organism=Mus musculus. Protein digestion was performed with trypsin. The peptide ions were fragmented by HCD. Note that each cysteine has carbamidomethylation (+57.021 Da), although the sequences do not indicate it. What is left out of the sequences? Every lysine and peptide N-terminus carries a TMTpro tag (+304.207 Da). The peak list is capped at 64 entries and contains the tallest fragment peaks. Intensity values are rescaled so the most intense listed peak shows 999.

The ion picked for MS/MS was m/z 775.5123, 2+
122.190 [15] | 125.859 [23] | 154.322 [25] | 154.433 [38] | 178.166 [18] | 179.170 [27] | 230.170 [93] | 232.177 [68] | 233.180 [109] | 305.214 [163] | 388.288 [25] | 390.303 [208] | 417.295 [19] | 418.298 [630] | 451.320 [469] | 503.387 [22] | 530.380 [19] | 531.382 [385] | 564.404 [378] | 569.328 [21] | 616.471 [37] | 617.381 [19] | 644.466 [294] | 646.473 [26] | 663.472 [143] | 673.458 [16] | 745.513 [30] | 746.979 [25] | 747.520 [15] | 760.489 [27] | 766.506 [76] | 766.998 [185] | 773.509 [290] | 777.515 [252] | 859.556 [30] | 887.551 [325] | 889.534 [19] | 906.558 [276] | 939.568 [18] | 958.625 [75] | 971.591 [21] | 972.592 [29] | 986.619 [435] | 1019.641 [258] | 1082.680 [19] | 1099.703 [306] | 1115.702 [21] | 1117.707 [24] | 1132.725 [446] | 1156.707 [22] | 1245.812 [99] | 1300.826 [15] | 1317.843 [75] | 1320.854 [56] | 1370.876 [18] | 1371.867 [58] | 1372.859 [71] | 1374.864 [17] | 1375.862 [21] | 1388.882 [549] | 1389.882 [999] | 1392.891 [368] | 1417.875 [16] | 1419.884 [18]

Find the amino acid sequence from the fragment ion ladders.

Precursor neutral mass is 1549.010 Da (m/z 775.5123, charge state 2+).

y series read C-terminus first; origin at water plus a proton (19.018):
y1 451.320: +432.302 = K(+304.21)
y2 564.404: +113.084 = L/I
y3 663.472: +99.068 = V
y4 777.515: +114.043 = N
y5 906.558: +129.043 = E
y6 1019.641: +113.083 = L/I
y7 1132.725: +113.084 = L/I
Spacing between the final y ion and MH+: 417.29 = L/I with the terminal +304.21

Take a proton (1.007) as the start and read the b series from the N-terminus:
b1 418.298: +417.291 = L/I with the terminal +304.21
b2 531.382: +113.084 = L/I
b3 644.466: +113.084 = L/I
b4 773.509: +129.043 = E
b5 887.551: +114.042 = N
b6 986.619: +99.068 = V
b7 1099.703: +113.084 = L/I
Remaining mass between the last b ion and MH+ - H2O: 432.30 = K(+304.21)

Sequence matched: ILLENVLK (theoretical mass 1549.010 Da). Telling L from I takes more than these masses.

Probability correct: 99%
Peak identities:
  305.21 intact tag
  390.30 a1
  418.30 b1
  451.32 y1
  503.39 a2
  531.38 b2
  564.40 y2
  616.47 a3
  644.47 b3
  663.47 y3
  745.51 a4
  760.49 y4-NH3
  766.51 precursor-H2O^2
  767.00 precursor-NH3^2
  773.51 b4
  777.52 y4
  859.56 a5
  887.55 b5
  889.53 y5-NH3
  906.56 y5
  958.63 a6
  986.62 b6
  1019.64 y6
  1082.68 b7-NH3
  1099.70 b7
  1115.70 y7-NH3
  1132.73 y7